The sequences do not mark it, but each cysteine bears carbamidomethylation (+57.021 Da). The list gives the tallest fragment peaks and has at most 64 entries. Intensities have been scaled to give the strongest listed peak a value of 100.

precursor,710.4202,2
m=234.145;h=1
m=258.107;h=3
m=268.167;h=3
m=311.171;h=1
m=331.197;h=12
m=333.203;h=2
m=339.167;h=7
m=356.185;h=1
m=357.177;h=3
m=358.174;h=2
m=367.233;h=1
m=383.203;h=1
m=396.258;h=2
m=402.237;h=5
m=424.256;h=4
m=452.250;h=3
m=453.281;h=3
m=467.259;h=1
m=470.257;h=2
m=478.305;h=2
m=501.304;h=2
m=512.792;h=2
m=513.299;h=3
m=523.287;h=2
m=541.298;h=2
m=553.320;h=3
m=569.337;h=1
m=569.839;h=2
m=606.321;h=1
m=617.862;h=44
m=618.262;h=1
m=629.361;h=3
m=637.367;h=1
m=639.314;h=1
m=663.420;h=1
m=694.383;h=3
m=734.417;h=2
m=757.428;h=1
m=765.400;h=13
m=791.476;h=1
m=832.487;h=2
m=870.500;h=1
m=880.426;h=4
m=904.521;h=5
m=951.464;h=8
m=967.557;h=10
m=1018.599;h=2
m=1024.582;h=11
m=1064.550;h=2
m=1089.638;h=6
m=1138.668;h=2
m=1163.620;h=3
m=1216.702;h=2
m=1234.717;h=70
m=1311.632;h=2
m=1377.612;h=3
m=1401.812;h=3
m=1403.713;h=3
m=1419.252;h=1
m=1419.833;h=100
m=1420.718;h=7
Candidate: GKPLGPIQQVAPSK 99%
PTMs: none
Elemental formula: C64H110N18O18
Monoisotopic mass: 1418.8245 Da
Mass error: +0.9 ppm
Fragment assignments:
m=234.145;h=1 "y2"
m=258.107;h=3 "?"
m=268.167;h=3 "internal-PLG"
m=311.171;h=1 "?"
m=331.197;h=12 "y3"
m=333.203;h=2 "?"
m=339.167;h=7 "?"
m=356.185;h=1 "?"
m=357.177;h=3 "?"
m=358.174;h=2 "?"
m=367.233;h=1 "?"
m=383.203;h=1 "?"
m=396.258;h=2 "b4"
m=402.237;h=5 "y4"
m=424.256;h=4 "?"
m=452.250;h=3 "?"
m=453.281;h=3 "b5"
m=467.259;h=1 "internal-PIQQ"
m=470.257;h=2 "?"
m=478.305;h=2 "internal-PLGPI"
m=501.304;h=2 "y5"
m=512.792;h=2 "y10^2+"
m=513.299;h=3 "?"
m=523.287;h=2 "?"
m=541.298;h=2 "?"
m=553.320;h=3 "?"
m=569.337;h=1 "y11^2+"
m=569.839;h=2 "y11^2+ isotope"
m=606.321;h=1 "?"
m=617.862;h=44 "y12^2+"
m=618.262;h=1 "?"
m=629.361;h=3 "y6"
m=637.367;h=1 "b13^2+"
m=639.314;h=1 "?"
m=663.420;h=1 "b7"
m=694.383;h=3 "?"
m=734.417;h=2 "?"
m=757.428;h=1 "y7"
m=765.400;h=13 "?"
m=791.476;h=1 "b8"
m=832.487;h=2 "?"
m=870.500;h=1 "y8"
m=880.426;h=4 "?"
m=904.521;h=5 "?"
m=951.464;h=8 "?"
m=967.557;h=10 "y9"
m=1018.599;h=2 "b10"
m=1024.582;h=11 "y10"
m=1064.550;h=2 "?"
m=1089.638;h=6 "b11"
m=1138.668;h=2 "?"
m=1163.620;h=3 "?"
m=1216.702;h=2 "y12-H2O"
m=1234.717;h=70 "y12"
m=1311.632;h=2 "?"
m=1377.612;h=3 "?"
m=1401.812;h=3 "?"
m=1403.713;h=3 "?"
m=1419.252;h=1 "?"
m=1419.833;h=100 "prec"
m=1420.718;h=7 "?"

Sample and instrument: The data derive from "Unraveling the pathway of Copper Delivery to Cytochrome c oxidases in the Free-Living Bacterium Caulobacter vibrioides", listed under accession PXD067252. Sample: Caulobacter vibrioides NA1000. Recorded for this sample: strain: NA1000; material: whole cells. The proteins were cleaved with trypsin. Instrument: timsTOF Pro.